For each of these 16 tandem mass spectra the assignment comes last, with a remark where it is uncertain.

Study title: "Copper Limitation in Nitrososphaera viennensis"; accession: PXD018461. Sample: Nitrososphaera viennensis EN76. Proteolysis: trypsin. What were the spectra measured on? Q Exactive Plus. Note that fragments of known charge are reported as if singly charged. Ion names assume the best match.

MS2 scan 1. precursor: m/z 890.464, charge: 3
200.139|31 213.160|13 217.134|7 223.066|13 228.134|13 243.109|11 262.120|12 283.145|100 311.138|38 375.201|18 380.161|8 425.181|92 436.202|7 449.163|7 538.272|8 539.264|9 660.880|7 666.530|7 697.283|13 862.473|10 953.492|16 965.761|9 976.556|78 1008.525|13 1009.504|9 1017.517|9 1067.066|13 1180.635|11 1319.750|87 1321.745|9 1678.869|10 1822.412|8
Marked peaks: 283.145 (a2) | 425.181 (b3) | 1319.750 (y11) | 976.556 (y8) | 311.138 (b2) | 200.139 (int(NL-CO)) | 375.201 (int(FNL)) | 213.160 (int(LV)) | 228.134 (int(NL)) | 262.120 (int(FN)) | 243.109 (int(QN))
Sequence: YFNLVQNIDNEPFVGNFLRIEK, 0.60
Measured neutral mass: 2668.370 Da

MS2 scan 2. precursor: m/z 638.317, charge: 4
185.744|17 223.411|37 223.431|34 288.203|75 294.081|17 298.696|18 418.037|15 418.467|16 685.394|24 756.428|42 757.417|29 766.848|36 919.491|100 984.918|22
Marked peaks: 919.491 (b9) | 288.203 (y2) | 756.428 (b8) | 766.848 (y12 2+) | 685.394 (b7)
Sequence: KLVETGGAYVC[+57.0215]TC[+57.0215]SQDKIHDLR, 0.60
Measured neutral mass: 2549.239 Da

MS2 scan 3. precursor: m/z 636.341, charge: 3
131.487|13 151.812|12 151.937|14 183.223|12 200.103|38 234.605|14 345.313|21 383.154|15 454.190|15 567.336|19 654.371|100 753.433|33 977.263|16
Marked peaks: 654.371 (y6) | 200.103 (b2) | 753.433 (y7) | 567.336 (y5) | 383.154 (b4-NH3) | 454.190 (b5-NH3)
Sequence: QAAEAAEKAGGGIVSGVHVR, 0.60
Measured neutral mass: 1906.001 Da

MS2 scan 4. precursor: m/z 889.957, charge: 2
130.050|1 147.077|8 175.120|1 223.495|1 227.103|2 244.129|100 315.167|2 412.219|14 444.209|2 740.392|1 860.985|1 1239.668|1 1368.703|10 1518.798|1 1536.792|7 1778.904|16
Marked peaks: 244.129 (b2) | 1778.904 (precursor) | 227.103 (b2-NH3) | 315.167 (b3) | 444.209 (b4) | 175.120 (y1)
Sequence: KDAEAWFIEKSGELR, 0.90
Modified residues: none | Explained intensity: 73% | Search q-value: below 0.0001 | Measured neutral mass: 1777.899 Da

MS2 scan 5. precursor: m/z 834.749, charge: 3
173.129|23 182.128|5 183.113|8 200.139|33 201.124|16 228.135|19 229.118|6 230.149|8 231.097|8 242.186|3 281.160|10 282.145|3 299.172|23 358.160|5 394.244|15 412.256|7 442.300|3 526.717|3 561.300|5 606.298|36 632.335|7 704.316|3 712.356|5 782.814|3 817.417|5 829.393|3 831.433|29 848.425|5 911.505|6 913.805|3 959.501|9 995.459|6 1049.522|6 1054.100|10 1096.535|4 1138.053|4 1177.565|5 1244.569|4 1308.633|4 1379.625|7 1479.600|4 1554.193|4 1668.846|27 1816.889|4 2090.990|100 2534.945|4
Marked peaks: 2090.990 (y18) | 200.139 (a2) | 831.433 (y7) | 299.172 (b3) | 228.135 (b2) | 394.244 (b4-H2O) | 281.160 (b3-H2O) | 959.501 (y8) | 412.256 (b4) | 632.335 (y5) | 712.356 (int(PKELED)) | 561.300 (y4) | 358.160 (int(LED)) | 1177.565 (y10) | 1138.053 (y20 2+) | 282.145 (b3-NH3)
Sequence: QVAIPKELEDAMSMQAQAEREK, 0.90
Modified residues: none | Explained intensity: 54% | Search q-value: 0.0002 | Measured neutral mass: 2501.225 Da

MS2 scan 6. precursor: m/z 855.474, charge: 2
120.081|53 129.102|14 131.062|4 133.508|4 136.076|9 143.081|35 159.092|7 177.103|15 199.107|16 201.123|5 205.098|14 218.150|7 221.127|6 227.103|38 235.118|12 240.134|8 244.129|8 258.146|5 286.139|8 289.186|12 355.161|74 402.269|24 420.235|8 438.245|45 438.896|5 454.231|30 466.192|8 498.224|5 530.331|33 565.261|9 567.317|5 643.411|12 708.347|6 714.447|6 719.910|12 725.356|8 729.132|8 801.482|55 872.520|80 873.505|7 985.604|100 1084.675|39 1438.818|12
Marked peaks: 985.604 (y11) | 872.520 (y10) | 355.161 (int(PEQ)) | 801.482 (y9) | 1084.675 (y12) | 227.103 (int(EP)) | 143.081 (b2) | 530.331 (y6) | 454.231 (int(PEQV)) | 402.269 (y4) | 199.107 (int(EP-CO)) | 129.102 (y1-H2O) | 1438.818 (y15) | 719.910 (y15 2+) | 643.411 (y7) | 289.186 (y3) | 725.356 (b7) | 244.129 (a3) | 218.150 (y2) | 714.447 (y8) | 201.123 (y2-NH3) | 567.317 (int(PEQVL)) | 498.224 (b5)
Sequence: AAEPEQVLASAIGALAAK, 0.99
Modified residues: none | Explained intensity: 72% | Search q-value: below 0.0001 | Measured neutral mass: 1708.933 Da

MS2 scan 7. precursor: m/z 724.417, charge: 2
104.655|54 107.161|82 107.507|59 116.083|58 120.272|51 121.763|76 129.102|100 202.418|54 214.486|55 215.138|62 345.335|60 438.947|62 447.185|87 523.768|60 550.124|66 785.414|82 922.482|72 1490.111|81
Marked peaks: 129.102 (y1-H2O) | 785.414 (y8) | 922.482 (y9) | 215.138 (b2)
Sequence: TLVLVHPSPQTGAK, 0.60
Measured neutral mass: 1446.819 Da

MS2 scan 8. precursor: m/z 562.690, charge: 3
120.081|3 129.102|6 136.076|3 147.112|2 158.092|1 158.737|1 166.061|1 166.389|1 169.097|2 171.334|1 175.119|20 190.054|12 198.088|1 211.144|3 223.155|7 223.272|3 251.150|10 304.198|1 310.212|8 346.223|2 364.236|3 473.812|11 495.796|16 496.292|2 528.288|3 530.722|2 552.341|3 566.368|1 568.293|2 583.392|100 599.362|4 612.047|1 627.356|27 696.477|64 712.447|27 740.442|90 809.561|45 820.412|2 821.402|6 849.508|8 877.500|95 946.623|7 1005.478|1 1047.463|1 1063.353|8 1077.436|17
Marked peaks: 583.392 (y5) | 877.500 (b9) | 740.442 (b8) | 696.477 (y6) | 809.561 (y7) | 712.447 (a8) | 627.356 (b7) | 175.119 (y1) | 495.796 (b10 2+) | 473.812 (y8 2+) | 251.150 (int(IH)) | 849.508 (a9) | 310.212 (int(PLV)) | 946.623 (y8) | 223.155 (int(IH-CO)) | 599.362 (a7) | 552.341 (b11 2+) | 211.144 (int(IP)) | 364.236 (int(IHI)) | 528.288 (b6) | 158.092 (y1-NH3) | 566.368 (y5-NH3)
Sequence: IRGGSGVIHIIPLVVR, 0.90
Modified residues: none | Explained intensity: 87% | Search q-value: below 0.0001 | Measured neutral mass: 1685.048 Da

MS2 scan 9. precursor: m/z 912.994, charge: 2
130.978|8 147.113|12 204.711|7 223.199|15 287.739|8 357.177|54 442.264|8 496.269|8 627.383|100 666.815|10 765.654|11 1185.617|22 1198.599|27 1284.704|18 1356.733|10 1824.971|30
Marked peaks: 627.383 (y6) | 357.177 (b4) | 1824.971 (precursor) | 1198.599 (b13) | 1185.617 (y12) | 1284.704 (y13) | 147.113 (y1)
Sequence: LGADIAVNSGKGDPVQGVK, 0.90
Modified residues: none | Explained intensity: 76% | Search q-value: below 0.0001 | Measured neutral mass: 1823.973 Da

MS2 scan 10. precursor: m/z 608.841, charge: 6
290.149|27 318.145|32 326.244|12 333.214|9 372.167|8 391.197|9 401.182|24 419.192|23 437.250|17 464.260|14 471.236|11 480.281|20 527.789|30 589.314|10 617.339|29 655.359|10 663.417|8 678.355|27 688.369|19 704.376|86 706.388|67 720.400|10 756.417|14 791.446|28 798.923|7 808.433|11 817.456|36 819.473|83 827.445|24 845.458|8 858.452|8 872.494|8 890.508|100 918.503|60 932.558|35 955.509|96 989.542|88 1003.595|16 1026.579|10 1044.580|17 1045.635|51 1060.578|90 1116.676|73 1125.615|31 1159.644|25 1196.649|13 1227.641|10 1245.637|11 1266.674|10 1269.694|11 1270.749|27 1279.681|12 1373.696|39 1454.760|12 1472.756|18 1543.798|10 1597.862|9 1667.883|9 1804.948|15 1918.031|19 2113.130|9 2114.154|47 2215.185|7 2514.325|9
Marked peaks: 1060.578 (y10) | 989.542 (y9) | 704.376 (y6) | 1116.676 (b11) | 918.503 (y8) | 1045.635 (b10) | 2114.154 (y20) | 817.456 (y7) | 932.558 (b9) | 318.145 (int(PGY)) | 617.339 (y5) | 1270.749 (b13) | 1159.644 (y11) | 419.192 (int(PGYT)) | 480.281 (y4) | 1918.031 (y18) | 437.250 (int(VISH)) | 1804.948 (y17) | 326.244 (b3) | 471.236 (int(SHFV)) | 1269.694 (y12-H2O) | 1266.674 (y24 2+) | 1026.579 (b20 2+) | 333.214 (y3) | 2514.325 (y24-H2O) | 1667.883 (y16) | 372.167 (int(SHF)) | 663.417 (b6) | 798.923 (y15 2+) | 2215.185 (y21)
Sequence: IIVISHPTAIAPGYTPVLHAHTAQVAATISHFVSK, 0.99
Modified residues: none | Explained intensity: 51% | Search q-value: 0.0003 | Measured neutral mass: 3647.002 Da

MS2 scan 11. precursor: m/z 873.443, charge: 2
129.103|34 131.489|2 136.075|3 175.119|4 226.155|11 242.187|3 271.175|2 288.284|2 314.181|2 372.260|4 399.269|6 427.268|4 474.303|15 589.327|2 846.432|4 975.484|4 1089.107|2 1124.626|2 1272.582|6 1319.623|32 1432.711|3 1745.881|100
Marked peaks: 1745.881 (precursor) | 1319.623 (y11) | 474.303 (y4) | 399.269 (a4) | 1272.582 (b11) | 427.268 (b4) | 175.119 (y1) | 975.484 (y8) | 846.432 (y7) | 1432.711 (y12) | 589.327 (y5) | 314.181 (b3) | 271.175 (y2-NH3)
Sequence: KGQISQEEAWDSVLR, 0.99
Modified residues: none | Explained intensity: 74% | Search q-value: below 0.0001 | Measured neutral mass: 1744.871 Da

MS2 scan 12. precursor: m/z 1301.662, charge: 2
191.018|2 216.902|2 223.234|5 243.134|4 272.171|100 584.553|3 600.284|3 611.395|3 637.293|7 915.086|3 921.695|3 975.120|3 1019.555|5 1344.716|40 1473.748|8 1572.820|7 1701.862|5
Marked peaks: 272.171 (y2) | 1344.716 (y12) | 1473.748 (y13) | 1572.820 (y14) | 637.293 (y5) | 1701.862 (y15) | 1019.555 (y9) | 243.134 (int(LE)) | 600.284 (b5)
Sequence: EVLEETSLEVEPIDILGVYSDPR, 0.90
Modified residues: none | Explained intensity: 88% | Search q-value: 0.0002 | Measured neutral mass: 2601.309 Da

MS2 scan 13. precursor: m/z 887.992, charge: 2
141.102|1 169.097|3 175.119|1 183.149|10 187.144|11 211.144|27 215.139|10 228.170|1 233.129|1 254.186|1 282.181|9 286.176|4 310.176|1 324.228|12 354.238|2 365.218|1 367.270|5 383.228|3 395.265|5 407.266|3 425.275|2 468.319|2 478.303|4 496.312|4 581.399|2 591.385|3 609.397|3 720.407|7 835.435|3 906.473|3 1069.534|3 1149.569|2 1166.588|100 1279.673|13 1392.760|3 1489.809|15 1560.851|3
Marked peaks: 1166.588 (y10) | 211.144 (int(PL)) | 1489.809 (y13) | 1279.673 (y11) | 324.228 (int(PLL)) | 187.144 (a2) | 215.139 (b2) | 183.149 (int(PL-CO)) | 282.181 (int(IAP)) | 720.407 (y6) | 395.265 (int(IAPL)) | 286.176 (b3) | 478.303 (b5-H2O) | 496.312 (b5) | 1069.534 (y9) | 591.385 (b6-H2O) | 1560.851 (y14) | 906.473 (y8) | 835.435 (y7) | 609.397 (b6) | 1392.760 (y12) | 169.097 (int(AP)) | 383.228 (b4) | 581.399 (a6) | 1149.569 (y10-NH3) | 468.319 (a5) | 365.218 (b4-H2O) | 175.119 (y1) | 141.102 (int(AP-CO))
Sequence: TIAPLLPYADSLMLTR, 0.99
Modified residues: none | Explained intensity: 94% | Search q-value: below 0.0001 | Measured neutral mass: 1773.969 Da

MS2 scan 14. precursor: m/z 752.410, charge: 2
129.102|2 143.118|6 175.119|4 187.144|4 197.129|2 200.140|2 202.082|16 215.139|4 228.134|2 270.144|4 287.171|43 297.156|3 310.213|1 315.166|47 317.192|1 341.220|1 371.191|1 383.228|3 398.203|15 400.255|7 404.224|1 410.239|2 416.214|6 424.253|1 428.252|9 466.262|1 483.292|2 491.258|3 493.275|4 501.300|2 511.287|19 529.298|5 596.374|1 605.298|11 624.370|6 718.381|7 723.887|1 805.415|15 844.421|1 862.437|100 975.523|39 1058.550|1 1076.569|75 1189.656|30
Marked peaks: 862.437 (y9) | 1076.569 (y11) | 315.166 (b4) | 287.171 (a4) | 975.523 (y10) | 1189.656 (y12) | 511.287 (b6-H2O) | 202.082 (b3) | 805.415 (y8) | 605.298 (y6) | 428.252 (b5) | 400.255 (a5) | 718.381 (y7) | 624.370 (b7-H2O) | 529.298 (b6) | 215.139 (int(IT)) | 187.144 (int(IT-CO)) | 175.119 (y1) | 297.156 (b4-H2O) | 491.258 (y5) | 200.140 (int(IN-CO)) | 410.239 (b5-H2O) | 197.129 (int(IT-H2O)) | 501.300 (a6) | 228.134 (int(IN)) | 844.421 (y9-H2O) | 404.224 (y4) | 317.192 (y3) | 1058.550 (y11-H2O) | 341.220 (int(GGII))
Sequence: SGGIITIGSINSSAAR, 0.99
Modified residues: none | Explained intensity: 90% | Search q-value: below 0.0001 | Measured neutral mass: 1502.805 Da

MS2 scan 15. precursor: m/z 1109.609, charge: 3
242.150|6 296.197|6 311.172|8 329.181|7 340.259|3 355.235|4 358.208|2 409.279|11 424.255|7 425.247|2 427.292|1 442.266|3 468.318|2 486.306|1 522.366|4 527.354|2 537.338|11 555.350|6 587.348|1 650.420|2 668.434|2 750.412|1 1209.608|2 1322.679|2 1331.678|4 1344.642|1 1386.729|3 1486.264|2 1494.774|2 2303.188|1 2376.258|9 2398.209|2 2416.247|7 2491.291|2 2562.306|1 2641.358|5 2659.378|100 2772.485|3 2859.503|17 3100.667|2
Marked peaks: 2659.378 (y24) | 2859.503 (y26) | 537.338 (b5-H2O) | 2376.258 (y21) | 311.172 (int(LQS-H2O)) | 329.181 (int(LQS)) | 242.150 (int(LQ)) | 555.350 (b5) | 2641.358 (y24-H2O) | 355.235 (int(ILQ)) | 2772.485 (y25) | 340.259 (b3) | 442.266 (int(ILQS)) | 1386.729 (y25 2+) | 358.208 (y3) | 2491.291 (y22) | 650.420 (b6-H2O) | 468.318 (b4) | 3100.667 (y28) | 527.354 (a5) | 668.434 (b6) | 2562.306 (y23) | 587.348 (y5) | 486.306 (y4) | 750.412 (y6)
Sequence: IILQSIPADSQVTNVRFEGPNIALYTKNPK, 0.90
Modified residues: none | Explained intensity: 79% | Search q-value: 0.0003 | Measured neutral mass: 3325.805 Da

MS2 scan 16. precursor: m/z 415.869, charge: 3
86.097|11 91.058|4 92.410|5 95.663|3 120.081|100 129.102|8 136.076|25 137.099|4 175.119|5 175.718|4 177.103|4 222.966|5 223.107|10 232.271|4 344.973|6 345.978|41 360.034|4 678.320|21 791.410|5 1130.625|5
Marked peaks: 120.081 (imm(F)) | 136.076 (imm(Y)) | 678.320 (y5) | 86.097 (imm(L/I)) | 175.119 (y1) | 791.410 (y6) | 177.103 (a2)
Sequence: FGSYLDEMKR, 0.90
Modified residues: none | Explained intensity: 62% | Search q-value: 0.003 | Measured neutral mass: 1244.585 Da